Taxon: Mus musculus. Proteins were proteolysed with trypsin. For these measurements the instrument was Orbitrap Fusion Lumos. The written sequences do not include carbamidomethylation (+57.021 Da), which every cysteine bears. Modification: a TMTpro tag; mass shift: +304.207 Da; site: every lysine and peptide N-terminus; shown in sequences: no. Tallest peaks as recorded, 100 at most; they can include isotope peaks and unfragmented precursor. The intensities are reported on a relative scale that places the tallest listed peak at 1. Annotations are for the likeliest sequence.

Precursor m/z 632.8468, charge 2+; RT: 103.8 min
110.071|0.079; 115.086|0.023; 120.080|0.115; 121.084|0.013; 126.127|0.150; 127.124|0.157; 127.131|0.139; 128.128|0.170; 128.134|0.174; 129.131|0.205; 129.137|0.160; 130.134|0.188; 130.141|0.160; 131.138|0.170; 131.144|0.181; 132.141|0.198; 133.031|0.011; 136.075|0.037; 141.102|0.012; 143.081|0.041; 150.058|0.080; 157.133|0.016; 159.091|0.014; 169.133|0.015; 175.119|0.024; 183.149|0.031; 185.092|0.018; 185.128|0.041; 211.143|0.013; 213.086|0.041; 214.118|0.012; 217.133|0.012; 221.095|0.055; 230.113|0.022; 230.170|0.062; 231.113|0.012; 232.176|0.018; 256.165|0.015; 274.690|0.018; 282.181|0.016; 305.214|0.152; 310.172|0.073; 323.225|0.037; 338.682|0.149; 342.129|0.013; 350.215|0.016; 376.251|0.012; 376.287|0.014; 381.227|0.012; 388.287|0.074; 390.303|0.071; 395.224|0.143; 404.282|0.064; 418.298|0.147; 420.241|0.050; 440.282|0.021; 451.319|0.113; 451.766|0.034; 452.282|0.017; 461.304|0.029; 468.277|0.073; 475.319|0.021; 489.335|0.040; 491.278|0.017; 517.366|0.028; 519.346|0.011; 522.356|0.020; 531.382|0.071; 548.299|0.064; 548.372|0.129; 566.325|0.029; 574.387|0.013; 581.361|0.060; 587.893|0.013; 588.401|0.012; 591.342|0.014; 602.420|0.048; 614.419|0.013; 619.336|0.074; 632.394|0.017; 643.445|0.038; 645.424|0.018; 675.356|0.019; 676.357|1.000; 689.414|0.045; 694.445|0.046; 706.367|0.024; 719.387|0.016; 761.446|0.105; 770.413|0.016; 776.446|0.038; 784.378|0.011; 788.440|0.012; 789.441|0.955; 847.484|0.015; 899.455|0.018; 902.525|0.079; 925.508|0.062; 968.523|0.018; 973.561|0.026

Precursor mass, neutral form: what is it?
The neutral mass is 1263.679 Da, from (m/z − 1.00728) × 2.

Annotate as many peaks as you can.
676.357 is b5 | 789.441 is b6 | 129.131 is tag reporter | 132.141 is tag reporter | 130.134 is tag reporter | 131.144 is tag reporter | 128.134 is tag reporter | 128.128 is tag reporter | 131.138 is tag reporter | 129.137 is tag reporter | 130.141 is tag reporter | 127.124 is tag reporter | 305.214 is intact tag | 126.127 is tag reporter | 127.131 is tag reporter | 761.446 is a6 | 150.058 is y1 | 902.525 is b7 | 619.336 is b4 | 548.299 is b3 | 221.095 is y2 | 420.241 is b1 | 143.081 is internal AA | 185.128 is internal LA | 973.561 is b8 | 115.086 is internal AA-CO | 491.278 is b2 | 157.133 is internal LA-CO | 256.165 is internal LAA | 591.342 is a4 | 214.118 is internal AAA

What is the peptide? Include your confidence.
1) DAGAGLLAAAM [very strong, 99%]

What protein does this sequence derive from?
Dolichyl-diphosphooligosaccharide--protein glycosyltransferase subunit STT3A (Stt3a, P46978), residues 140 to 150.

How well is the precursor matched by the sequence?
Error in ppm: -2.1 (calculated m/z 632.8482).